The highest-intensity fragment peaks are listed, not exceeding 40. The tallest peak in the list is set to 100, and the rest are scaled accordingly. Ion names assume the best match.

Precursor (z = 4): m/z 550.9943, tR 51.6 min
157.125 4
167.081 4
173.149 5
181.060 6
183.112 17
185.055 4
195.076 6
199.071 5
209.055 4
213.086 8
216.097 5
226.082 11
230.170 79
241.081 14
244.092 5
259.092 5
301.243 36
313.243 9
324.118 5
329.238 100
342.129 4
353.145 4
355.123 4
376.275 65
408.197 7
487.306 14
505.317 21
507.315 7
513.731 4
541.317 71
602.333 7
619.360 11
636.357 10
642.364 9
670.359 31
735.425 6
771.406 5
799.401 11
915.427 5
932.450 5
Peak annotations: 376.28 is y(1), 505.32 is y(2), 619.36 is y(3), 329.24 is b(1), 541.32 is b(3), 670.36 is b(4), 799.40 is b(5), 487.31 is y(2)-18, 602.33 is y(3)-17, 932.45 is y(6)-98, 301.24 is a(1), 642.36 is a(4), 771.41 is a(5), 213.09 is PD internal, 216.10 is EN-28 internal, 226.08 is EN-18 internal, 241.08 is EE-18 internal, 244.09 is EN internal, 259.09 is EE internal, 324.12 is PDE-18 internal, 342.13 is PDE internal, 230.17 is intact tag
Call: (tmt)-VPDEEENEES(ph)DNEK(tmt) (very high, 99%)
Precursor error: +0.8 ppm; From protein: DNA topoisomerase 2-alpha (TOP2A, P11388); Position in protein: 1097-1110; Species: Homo sapiens; Neutral mass: 2199.948 Da; Residues whose order the peaks leave open: P2-D3, E6-D11

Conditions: Sampled organism(s): Homo sapiens. Sample conditions: material: biliary tract cancer cells; strain: KKU-100; time: 15 min; extract: Fe(III)-IMAC phosphopeptide enrichment. enzyme=trypsin. These spectra were measured on Q Exactive.